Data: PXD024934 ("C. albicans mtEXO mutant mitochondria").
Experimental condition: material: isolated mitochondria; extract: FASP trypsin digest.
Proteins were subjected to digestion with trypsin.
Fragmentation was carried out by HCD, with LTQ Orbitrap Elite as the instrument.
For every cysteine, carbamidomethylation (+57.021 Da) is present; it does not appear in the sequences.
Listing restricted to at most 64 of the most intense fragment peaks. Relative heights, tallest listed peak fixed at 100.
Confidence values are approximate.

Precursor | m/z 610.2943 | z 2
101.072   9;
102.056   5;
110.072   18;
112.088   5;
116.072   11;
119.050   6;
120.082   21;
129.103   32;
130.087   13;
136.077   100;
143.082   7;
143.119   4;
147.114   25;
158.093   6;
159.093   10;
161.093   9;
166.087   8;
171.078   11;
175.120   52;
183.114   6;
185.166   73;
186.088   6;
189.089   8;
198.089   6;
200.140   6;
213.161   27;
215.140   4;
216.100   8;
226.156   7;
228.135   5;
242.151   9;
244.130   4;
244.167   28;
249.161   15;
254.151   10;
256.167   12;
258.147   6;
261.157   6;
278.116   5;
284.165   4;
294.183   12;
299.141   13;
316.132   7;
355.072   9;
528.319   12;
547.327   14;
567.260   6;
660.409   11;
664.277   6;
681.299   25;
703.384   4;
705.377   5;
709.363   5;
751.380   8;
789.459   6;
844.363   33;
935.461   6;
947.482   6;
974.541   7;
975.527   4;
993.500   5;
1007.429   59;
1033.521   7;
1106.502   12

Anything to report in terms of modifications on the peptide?
None.

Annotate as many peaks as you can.
- 112.088: imm(R-NH3)
- 136.077: imm(Y)
- 158.093: y1-NH3
- 175.120: y1
- 185.166: a2
- 213.161: b2
- 278.116: int. YN
- 567.260: y4
- 664.277: y5-NH3
- 681.299: y5
- 844.363: y6
- 1007.429: y7
- 1106.502: y8

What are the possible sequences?
IVYYNNYDR
Confidence: confident, 99%

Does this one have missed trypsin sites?
Count: 0.

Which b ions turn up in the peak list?
b2.

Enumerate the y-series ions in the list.
y1, y4, y5, y6, y7 and y8.

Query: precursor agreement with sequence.
The error is +5.8 ppm, given a calculated m/z of 610.2907.